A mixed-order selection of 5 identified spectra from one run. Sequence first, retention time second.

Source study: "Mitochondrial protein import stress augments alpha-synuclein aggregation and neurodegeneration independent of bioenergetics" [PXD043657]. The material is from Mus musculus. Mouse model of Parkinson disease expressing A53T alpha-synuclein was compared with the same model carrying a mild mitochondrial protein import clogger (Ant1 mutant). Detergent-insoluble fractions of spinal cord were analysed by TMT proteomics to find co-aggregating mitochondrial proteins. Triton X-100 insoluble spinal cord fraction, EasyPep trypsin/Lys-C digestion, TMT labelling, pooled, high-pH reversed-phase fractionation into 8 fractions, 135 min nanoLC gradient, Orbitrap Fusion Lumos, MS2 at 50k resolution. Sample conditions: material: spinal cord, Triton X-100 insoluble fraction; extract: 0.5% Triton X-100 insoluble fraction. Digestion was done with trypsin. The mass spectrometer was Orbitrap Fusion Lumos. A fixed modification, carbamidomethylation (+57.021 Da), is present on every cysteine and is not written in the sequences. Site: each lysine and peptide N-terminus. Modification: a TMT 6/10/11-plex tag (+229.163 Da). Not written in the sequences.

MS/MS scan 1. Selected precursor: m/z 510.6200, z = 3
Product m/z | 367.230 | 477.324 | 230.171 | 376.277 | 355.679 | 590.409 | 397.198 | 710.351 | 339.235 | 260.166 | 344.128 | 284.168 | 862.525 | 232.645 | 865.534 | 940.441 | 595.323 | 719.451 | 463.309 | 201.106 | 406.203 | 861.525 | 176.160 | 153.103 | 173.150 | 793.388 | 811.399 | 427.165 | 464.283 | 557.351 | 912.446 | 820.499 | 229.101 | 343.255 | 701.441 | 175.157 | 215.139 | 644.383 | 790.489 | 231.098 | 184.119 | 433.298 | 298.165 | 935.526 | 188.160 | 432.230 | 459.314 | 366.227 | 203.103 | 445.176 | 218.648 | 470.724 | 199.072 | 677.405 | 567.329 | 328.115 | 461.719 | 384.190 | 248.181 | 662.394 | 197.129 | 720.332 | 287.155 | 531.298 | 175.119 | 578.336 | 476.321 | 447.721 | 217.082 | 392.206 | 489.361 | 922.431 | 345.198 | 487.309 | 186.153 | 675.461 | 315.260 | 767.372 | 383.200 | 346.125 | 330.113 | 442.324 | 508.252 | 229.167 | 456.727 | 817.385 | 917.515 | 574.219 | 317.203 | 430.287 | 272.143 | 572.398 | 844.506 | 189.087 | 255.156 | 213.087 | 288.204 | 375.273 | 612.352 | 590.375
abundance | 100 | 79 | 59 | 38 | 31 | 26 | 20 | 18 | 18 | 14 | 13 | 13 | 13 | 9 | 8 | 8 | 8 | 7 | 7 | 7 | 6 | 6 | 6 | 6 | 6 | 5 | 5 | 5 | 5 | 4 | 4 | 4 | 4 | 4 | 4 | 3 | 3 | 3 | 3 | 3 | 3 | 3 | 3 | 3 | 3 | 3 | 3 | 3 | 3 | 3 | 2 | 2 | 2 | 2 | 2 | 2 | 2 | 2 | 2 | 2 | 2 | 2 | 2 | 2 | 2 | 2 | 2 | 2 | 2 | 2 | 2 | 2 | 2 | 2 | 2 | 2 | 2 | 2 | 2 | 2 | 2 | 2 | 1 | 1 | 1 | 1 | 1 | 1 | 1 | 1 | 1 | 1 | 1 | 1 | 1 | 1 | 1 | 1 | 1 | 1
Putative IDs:
* HPMDTEITK | secure
Annotated peaks: 376.277 [y1]; 477.324 [y2]; 590.409 [y3]; 719.451 [y4]; 820.499 [y5]; 935.526 [y6]; 367.230 [b1]; 184.119 [b1 2+]; 464.283 [b2]; 232.645 [b2 2+]; 595.323 [b3]; 298.165 [b3 2+]; 710.351 [b4]; 355.679 [b4 2+]; 811.399 [b5]; 406.203 [b5 2+]; 940.441 [b6]; 470.724 [b6 2+]; 459.314 [y2-H2O]; 572.398 [y3-H2O]; 701.441 [y4-H2O]; 917.515 [y6-H2O]; 793.388 [b5-H2O]; 397.198 [b5-H2O 2+]; 922.431 [b6-H2O]; 461.719 [b6-H2O 2+]; 339.235 [a1]; 567.329 [a3]; 912.446 [a6]; 189.087 [int. DT-CO]; 197.129 [int. IT-H2O]; 199.072 [int. DT-H2O]; 201.106 [int. PM-CO]; 203.103 [int. TE-CO]; 213.087 [int. TE-H2O]; 215.139 [int. IT]; 217.082 [int. DT]; 229.101 [int. PM]; 231.098 [int. TE]; 328.115 [int. DTE-H2O]; 344.128 [int. PMD]; 346.125 [int. DTE]; 445.176 [int. PMDT]; 574.219 [int. PMDTE]; 230.171 [cleaved tag]
Retention time: 52.5 min

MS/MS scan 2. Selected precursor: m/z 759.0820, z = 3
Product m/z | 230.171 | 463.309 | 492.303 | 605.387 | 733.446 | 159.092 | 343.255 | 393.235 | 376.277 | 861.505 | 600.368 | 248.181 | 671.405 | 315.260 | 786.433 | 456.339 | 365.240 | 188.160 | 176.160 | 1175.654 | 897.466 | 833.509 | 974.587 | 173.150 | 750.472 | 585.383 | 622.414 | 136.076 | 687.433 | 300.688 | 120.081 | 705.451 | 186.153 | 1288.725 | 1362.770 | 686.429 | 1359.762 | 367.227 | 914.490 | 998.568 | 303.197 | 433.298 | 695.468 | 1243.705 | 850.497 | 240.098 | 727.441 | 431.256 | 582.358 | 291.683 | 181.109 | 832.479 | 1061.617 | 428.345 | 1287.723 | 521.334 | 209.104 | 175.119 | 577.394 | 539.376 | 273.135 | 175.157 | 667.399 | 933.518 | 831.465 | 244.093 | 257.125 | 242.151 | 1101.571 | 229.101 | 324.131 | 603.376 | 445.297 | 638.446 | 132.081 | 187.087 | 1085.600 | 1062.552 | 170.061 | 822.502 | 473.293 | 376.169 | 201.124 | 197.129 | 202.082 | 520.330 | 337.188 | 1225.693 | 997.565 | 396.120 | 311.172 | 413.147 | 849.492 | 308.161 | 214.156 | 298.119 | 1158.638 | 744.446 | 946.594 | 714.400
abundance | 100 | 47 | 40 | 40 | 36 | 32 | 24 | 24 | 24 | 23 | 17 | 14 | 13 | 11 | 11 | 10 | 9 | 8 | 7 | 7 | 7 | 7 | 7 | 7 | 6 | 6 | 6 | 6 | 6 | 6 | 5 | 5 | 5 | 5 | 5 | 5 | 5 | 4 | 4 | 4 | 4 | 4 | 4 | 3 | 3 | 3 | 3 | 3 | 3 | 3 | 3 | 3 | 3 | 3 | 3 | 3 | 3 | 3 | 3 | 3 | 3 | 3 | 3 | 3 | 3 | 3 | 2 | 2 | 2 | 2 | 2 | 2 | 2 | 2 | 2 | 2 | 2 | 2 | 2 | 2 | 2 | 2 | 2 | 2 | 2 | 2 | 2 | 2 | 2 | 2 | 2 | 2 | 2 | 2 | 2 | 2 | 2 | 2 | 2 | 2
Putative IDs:
* YVLQQLSNWQDAHSK | secure
Annotated peaks: 376.277 [y1]; 463.309 [y2]; 600.368 [y3]; 300.688 [y3 2+]; 671.405 [y4]; 786.433 [y5]; 914.490 [y6]; 393.235 [b1]; 492.303 [b2]; 605.387 [b3]; 733.446 [b4]; 861.505 [b5]; 974.587 [b6]; 1061.617 [b7]; 1175.654 [b8]; 445.297 [y2-H2O]; 582.358 [y3-H2O]; 291.683 [y3-H2O 2+]; 897.466 [y6-NH3]; 1158.638 [b8-NH3]; 365.240 [a1]; 577.394 [a3]; 705.451 [a4]; 833.509 [a5]; 946.594 [a6]; 181.109 [int. AH-CO]; 201.124 [int. LS]; 202.082 [int. SN]; 209.104 [int. AH]; 214.156 [int. LQ-CO]; 242.151 [int. LQ]; 244.093 [int. QD]; 257.125 [int. QQ]; 324.131 [int. DAH]; 136.076 [Imm-Y]; 159.092 [Imm-W]; 230.171 [cleaved tag]
Retention time: 93.2 min

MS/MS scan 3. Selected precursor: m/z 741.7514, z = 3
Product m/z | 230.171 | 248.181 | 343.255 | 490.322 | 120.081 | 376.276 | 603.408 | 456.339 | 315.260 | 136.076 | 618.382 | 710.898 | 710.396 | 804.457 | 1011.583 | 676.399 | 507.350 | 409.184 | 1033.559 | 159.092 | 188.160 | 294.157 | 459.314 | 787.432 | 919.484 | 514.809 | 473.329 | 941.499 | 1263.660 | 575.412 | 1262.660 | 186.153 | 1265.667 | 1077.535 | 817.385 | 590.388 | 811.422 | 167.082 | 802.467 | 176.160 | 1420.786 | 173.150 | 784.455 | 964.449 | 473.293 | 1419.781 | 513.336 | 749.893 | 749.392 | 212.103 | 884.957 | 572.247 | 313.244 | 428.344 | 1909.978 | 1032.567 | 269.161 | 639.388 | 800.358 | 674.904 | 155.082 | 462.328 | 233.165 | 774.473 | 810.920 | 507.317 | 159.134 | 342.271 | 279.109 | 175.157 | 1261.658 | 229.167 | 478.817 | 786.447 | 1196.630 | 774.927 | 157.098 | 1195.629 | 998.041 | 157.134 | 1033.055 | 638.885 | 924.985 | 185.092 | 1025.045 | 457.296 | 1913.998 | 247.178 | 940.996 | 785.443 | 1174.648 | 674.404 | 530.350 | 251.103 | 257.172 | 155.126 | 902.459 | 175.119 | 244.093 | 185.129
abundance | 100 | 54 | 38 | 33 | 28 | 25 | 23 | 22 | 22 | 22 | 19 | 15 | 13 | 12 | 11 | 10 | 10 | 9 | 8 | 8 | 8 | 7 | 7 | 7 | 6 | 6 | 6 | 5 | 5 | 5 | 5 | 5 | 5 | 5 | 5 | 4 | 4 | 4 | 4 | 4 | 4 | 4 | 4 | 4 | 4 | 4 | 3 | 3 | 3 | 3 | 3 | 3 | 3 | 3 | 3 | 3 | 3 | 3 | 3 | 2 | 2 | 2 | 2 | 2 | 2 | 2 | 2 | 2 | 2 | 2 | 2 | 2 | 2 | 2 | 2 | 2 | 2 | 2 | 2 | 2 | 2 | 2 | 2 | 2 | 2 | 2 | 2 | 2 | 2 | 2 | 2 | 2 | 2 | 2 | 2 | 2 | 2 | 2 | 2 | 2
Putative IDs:
* ILFPGRDYIDQWNK | secure
Annotated peaks: 376.276 [y1]; 490.322 [y2]; 676.399 [y3]; 804.457 [y4]; 919.484 [y5]; 1032.567 [y6]; 1195.629 [y7]; 810.920 [y11 2+]; 940.996 [y13 2+]; 343.255 [b1]; 456.339 [b2]; 603.408 [b3]; 457.296 [b6 2+]; 514.809 [b7 2+]; 1419.781 [b10]; 710.396 [b10 2+]; 473.293 [y2-NH3]; 786.447 [y4-H2O]; 787.432 [y4-NH3]; 902.459 [y5-NH3]; 1011.583 [b7-NH3]; 1174.648 [b8-NH3]; 315.260 [a1]; 428.344 [a2]; 575.412 [a3]; 155.082 [int. PG]; 244.093 [int. DQ]; 120.081 [Imm-F]; 136.076 [Imm-Y]; 159.092 [Imm-W]; 230.171 [cleaved tag]; 710.898 [b10 2+ isotope]; 811.422 [y11 2+ isotope]; 1196.630 [y7 isotope]; 1420.786 [b10 isotope]
Retention time: 103.9 min

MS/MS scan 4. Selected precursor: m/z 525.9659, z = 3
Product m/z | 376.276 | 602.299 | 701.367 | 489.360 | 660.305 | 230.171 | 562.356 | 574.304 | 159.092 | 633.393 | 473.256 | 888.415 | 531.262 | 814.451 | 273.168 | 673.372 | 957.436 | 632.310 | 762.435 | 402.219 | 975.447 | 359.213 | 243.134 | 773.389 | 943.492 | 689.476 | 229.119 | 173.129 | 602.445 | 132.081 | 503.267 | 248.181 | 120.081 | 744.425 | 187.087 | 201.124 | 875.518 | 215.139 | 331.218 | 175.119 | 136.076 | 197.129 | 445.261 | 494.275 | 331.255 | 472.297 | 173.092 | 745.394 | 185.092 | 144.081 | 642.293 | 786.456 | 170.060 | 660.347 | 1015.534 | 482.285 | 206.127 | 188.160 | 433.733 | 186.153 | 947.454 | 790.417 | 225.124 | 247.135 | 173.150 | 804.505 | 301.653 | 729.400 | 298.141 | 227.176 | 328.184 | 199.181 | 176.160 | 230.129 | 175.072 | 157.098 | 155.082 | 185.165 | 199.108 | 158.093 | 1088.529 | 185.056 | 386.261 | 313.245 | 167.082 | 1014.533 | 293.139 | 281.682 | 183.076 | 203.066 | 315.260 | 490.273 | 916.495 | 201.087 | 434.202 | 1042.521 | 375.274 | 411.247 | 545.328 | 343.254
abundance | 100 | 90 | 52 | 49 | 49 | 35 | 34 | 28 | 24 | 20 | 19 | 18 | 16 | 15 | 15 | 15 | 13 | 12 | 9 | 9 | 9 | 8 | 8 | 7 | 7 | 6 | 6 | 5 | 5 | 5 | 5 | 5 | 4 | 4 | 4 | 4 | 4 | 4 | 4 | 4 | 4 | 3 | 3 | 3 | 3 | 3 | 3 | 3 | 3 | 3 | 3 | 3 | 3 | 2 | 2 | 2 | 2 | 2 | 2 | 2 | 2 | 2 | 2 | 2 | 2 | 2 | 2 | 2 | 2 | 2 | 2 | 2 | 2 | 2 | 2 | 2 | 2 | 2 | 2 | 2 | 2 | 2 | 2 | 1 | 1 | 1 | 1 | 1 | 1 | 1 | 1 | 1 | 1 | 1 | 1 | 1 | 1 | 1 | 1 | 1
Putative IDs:
* ENEVLEAWK | secure
Annotated peaks: 376.276 [y1]; 562.356 [y2]; 281.682 [y2 2+]; 633.393 [y3]; 762.435 [y4]; 875.518 [y5]; 359.213 [b1]; 473.256 [b2]; 602.299 [b3]; 701.367 [b4]; 814.451 [b5]; 943.492 [b6]; 1014.533 [b7]; 545.328 [y2-NH3]; 273.168 [y2-NH3 2+]; 744.425 [y4-H2O]; 331.218 [a1]; 445.261 [a2]; 574.304 [a3]; 673.372 [a4]; 786.456 [a5]; 173.092 [int. EA-CO]; 183.076 [int. EA-H2O]; 201.087 [int. EA]; 201.124 [int. EV-CO]; 215.139 [int. LE-CO]; 225.124 [int. LE-H2O]; 229.119 [int. EV]; 243.134 [int. LE]; 159.092 [Imm-W]; 230.171 [cleaved tag]
Likely co-fragmented peptide: GDEELDSLIK (3+), giving 402.219 [b2]; 489.360 [y2]; 531.262 [b3]; 602.445 [y3]; 660.305 [b4]; 689.476 [y4]; 773.389 [b5]; 804.505 [y5]; 888.415 [b6]; 975.447 [b7]; 1088.529 [b8]
Retention time: 95.1 min

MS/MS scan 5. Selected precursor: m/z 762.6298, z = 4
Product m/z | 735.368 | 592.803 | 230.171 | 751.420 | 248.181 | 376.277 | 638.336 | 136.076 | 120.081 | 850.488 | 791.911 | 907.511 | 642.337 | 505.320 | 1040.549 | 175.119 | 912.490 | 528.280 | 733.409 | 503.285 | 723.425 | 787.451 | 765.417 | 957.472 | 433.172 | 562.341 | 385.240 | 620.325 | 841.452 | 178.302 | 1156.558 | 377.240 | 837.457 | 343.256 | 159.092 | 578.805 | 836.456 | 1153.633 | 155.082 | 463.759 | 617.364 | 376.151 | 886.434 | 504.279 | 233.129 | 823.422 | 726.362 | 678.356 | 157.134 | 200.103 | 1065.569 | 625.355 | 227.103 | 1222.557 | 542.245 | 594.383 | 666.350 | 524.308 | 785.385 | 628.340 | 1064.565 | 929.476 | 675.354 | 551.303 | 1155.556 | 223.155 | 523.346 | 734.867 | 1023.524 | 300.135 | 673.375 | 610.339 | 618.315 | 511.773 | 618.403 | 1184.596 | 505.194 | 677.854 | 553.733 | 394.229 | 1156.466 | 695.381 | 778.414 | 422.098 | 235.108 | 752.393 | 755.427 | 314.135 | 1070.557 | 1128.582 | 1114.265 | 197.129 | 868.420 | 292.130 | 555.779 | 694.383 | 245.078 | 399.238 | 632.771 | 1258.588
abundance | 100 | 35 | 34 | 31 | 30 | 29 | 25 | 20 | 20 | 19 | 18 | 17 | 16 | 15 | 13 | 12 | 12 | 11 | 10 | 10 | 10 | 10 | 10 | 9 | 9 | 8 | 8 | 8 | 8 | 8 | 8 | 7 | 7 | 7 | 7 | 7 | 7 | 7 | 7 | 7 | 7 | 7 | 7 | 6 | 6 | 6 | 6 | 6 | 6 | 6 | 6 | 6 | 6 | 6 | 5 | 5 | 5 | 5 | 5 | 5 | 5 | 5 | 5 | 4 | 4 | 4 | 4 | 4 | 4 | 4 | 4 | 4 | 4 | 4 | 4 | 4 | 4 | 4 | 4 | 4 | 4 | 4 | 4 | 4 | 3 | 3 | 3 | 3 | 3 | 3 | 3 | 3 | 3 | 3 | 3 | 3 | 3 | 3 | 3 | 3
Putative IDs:
* FFTCTAIGEPESIDWYNPQGEK | secure
Annotated peaks: 376.277 [y1]; 505.320 [y2]; 562.341 [y3]; 787.451 [y5]; 394.229 [y5 2+]; 1064.565 [y7]; 377.240 [b1]; 524.308 [b2]; 625.355 [b3]; 785.385 [b4]; 886.434 [b5]; 957.472 [b6]; 1070.557 [b7]; 673.375 [y4-NH3]; 868.420 [b5-H2O]; 929.476 [a6]; 120.081 [Imm-F]; 136.076 [Imm-Y]; 159.092 [Imm-W]; 230.171 [cleaved tag]; 1065.569 [y7 isotope]
Retention time: 120.9 min